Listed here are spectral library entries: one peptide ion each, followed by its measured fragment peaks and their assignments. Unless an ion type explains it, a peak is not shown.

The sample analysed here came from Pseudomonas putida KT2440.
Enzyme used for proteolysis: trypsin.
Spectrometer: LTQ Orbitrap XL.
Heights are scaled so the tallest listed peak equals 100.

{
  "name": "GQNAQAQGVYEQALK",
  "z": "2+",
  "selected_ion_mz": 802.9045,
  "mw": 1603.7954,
  "peaks": [[147.112, 13, "y1"], [169.060, 14, "b2-17"], [186.087, 97, "b2"], [200.103, 39, "int AQ"], [283.103, 14, "b3-17"], [300.129, 33, "b3"], [314.145, 14, "int QNA"], [354.140, 6, "b4-17"], [371.167, 37, "b4"], [459.296, 13, "y4"], [482.197, 12, "b5-17"], [751.394, 44, "y6"], [907.488, 100, "y8"], [1018.521, 15, "y9-17"], [1035.544, 42, "y9"], [1106.583, 87, "y10"], [1217.613, 21, "y11-17"], [1234.646, 41, "y11"]]
}
Conf.: very strong